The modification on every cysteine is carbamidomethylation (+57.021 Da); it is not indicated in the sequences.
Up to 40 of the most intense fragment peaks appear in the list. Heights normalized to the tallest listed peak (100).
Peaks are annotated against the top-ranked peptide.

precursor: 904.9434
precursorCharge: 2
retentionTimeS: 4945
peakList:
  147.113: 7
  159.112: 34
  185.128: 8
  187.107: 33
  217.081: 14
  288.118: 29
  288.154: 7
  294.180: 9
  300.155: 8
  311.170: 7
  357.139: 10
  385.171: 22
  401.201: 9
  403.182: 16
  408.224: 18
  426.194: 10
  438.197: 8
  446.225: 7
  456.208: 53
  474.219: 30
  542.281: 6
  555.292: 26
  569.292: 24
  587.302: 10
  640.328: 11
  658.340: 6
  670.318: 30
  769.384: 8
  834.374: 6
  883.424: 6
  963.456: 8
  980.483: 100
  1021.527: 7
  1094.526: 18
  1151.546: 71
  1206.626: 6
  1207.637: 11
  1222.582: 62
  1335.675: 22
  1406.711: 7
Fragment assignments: y1 147.113; y2 294.180; y3 408.224; y4 555.292; y5 670.318; y6 769.384; y7 883.424; y8 980.483; y9 1094.526; y10 1151.546; y11 1222.582; y12 1335.675; y13 1406.711; b2 187.107; b3 288.154; b4 403.182; b5 474.219; b6 587.302; b7 658.340; y8-NH3 963.456; b4-H2O 385.171; b5-H2O 456.208; b6-H2O 569.292; b7-H2O 640.328; a2 159.112; a5 446.225; AL internal 185.128; TD internal 217.081; TDA internal 288.118; DAL internal 300.155; PNV internal 311.170; TDAL internal 401.201; PNVD internal 426.194
Candidates:
1) SVTDALAGNPNVDFNFK (confidence 0.99)
Chemical formula: C80H121N21O27 | Bond coverage: 15 of 16 | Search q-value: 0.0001 | Observed mass: 1807.872 Da

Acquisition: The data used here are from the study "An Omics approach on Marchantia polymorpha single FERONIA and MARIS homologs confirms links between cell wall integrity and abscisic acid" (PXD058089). Origin (species): Marchantia polymorpha. Sample conditions: run type: fraction series; material: thallus with rhizoids; pooled conditions: Tak-1, Tak-2, Mpfer-1, Mpmri-1; extract: strong cation exchange fractionation; fraction: SCX fraction 5. The proteins underwent trypsin digestion. Fragmentation: HCD; instrument: Q Exactive Plus.